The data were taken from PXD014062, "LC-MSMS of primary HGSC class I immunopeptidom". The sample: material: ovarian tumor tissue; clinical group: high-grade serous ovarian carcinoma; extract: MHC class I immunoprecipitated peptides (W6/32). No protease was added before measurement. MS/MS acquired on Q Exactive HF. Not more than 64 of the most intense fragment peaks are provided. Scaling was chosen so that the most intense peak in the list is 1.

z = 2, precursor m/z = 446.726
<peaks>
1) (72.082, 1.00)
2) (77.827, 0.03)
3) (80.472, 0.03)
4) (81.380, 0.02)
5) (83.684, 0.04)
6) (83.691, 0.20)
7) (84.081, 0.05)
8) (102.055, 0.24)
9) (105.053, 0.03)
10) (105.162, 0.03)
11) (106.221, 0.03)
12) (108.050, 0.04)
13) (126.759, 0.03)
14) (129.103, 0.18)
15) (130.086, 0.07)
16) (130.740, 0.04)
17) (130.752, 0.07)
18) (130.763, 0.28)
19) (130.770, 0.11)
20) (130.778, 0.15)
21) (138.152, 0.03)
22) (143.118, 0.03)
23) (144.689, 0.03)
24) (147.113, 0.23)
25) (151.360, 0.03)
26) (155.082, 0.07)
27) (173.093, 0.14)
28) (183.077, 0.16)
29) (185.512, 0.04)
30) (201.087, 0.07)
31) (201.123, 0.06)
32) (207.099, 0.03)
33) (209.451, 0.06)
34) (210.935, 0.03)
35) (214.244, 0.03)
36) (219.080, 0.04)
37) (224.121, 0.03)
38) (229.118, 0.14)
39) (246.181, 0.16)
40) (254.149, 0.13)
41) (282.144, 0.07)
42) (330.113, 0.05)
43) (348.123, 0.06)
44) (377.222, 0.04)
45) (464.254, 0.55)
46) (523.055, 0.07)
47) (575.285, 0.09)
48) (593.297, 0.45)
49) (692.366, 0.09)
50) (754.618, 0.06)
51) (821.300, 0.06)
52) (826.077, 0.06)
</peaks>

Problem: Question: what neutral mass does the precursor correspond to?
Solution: With 1.00728 as the proton mass, (m/z − 1.00728) × 2 = 891.437 Da.

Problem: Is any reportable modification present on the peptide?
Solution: None to report.

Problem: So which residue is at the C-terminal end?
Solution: That is lysine (K).

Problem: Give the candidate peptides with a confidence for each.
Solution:
#1 EAVESMVK [99%]

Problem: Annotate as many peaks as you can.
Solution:
72.082 imm V
84.081 imm K-17
102.055 a1
129.103 y1-18
130.086 y1-17
147.113 y1
173.093 a2
183.077 b2-18
201.087 b2
201.123 internal-VE-28
219.080 internal-SM
224.121 y4-17(2+)
229.118 internal-VE
246.181 y2
282.144 b3-18
330.113 internal-ESM-18
348.123 internal-ESM
377.222 y3
464.254 y4
575.285 y5-18
593.297 y5
692.366 y6

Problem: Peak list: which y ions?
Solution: y1, y2, y3, y4, y5 and y6.

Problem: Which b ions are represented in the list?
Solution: b2.

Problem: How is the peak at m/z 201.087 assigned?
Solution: The peak at m/z 201.087 is assigned to b2, which represents the first 2 residues (EA), charge 1+.

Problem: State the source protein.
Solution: Protein FAM136A (FAM136A, Q96C01), residues 11 to 18.